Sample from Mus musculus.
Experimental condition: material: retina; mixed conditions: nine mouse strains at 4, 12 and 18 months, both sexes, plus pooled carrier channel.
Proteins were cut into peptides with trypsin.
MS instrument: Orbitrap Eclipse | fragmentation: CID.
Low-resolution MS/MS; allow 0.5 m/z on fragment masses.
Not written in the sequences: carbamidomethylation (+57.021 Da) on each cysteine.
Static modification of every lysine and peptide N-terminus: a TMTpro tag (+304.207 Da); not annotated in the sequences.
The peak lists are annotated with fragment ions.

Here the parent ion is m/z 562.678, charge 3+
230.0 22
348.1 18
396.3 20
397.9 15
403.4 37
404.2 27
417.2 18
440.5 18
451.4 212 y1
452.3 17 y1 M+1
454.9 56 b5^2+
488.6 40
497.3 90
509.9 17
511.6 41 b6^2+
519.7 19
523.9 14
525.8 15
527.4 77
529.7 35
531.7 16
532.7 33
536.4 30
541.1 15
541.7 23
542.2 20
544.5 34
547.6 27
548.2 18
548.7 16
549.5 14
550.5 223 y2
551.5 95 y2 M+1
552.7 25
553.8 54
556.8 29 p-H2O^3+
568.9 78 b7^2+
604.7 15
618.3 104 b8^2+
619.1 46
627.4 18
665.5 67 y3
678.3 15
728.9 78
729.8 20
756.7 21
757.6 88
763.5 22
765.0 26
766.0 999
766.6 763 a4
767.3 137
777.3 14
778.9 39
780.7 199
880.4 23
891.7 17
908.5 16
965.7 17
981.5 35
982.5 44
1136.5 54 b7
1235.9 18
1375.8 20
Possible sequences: {"RFSVNLDVK": "confident, 99%"}
PTMs: only the fixed ones; Backbone bonds with an ion: 4 of 8; Source protein: Alpha-crystallin B chain (Cryab, P23927); Position in protein: 74-82; Observed mass: 1685.012 Da; Peptide ends: one end was not made by the enzyme; Residues whose order the peaks leave open: R1-N5